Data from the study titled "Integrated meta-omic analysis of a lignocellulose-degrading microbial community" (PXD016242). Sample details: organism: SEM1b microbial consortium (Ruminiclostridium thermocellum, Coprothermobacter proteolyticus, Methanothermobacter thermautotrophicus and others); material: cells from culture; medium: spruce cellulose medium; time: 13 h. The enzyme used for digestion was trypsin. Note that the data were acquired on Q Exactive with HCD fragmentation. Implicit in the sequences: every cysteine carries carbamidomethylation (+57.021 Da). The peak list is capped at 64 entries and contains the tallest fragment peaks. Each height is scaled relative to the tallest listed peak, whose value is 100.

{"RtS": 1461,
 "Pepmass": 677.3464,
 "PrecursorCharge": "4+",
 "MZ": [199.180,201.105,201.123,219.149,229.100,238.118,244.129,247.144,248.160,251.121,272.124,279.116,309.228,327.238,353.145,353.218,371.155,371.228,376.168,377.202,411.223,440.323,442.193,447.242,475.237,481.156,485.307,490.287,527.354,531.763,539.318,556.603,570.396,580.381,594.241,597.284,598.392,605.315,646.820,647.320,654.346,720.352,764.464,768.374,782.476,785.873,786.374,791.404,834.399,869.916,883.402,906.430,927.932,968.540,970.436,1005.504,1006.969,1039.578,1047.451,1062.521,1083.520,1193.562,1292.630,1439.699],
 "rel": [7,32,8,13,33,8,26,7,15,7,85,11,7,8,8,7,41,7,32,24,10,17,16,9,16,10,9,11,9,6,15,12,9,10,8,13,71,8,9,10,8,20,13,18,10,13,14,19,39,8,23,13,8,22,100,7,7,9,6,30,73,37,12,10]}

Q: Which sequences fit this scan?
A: KVVISAPSADAPMFVMGVN(deam)HDKYTK (prob. 99%)

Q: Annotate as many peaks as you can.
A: y2 248.160; internal-GVN(deam) 272.124; b3-18 309.228; b3 327.238; internal-PSAD 371.155; internal-VISA 371.228; internal-PMF 376.168; y3 411.223; b4 440.323; internal-PSADA 442.193; internal-PMFV 475.237; b5 527.354; y9^2 531.763; y4 539.318; y14^3 556.603; a6 570.396; b6-18 580.381; y10^2 597.284; b6 598.392; y11^2 646.820; y11^2+i 647.320; y5 654.346; y12^2 720.352; b8-18 764.464; b8 782.476; y13^2 785.873; y13^2+i 786.374; y6 791.404; y14^2 834.399; y15^2 869.916; y7 906.430; b10 968.540; y8 1005.504; b11 1039.578; y9 1062.521; y10 1193.562; y11 1292.630; y12 1439.699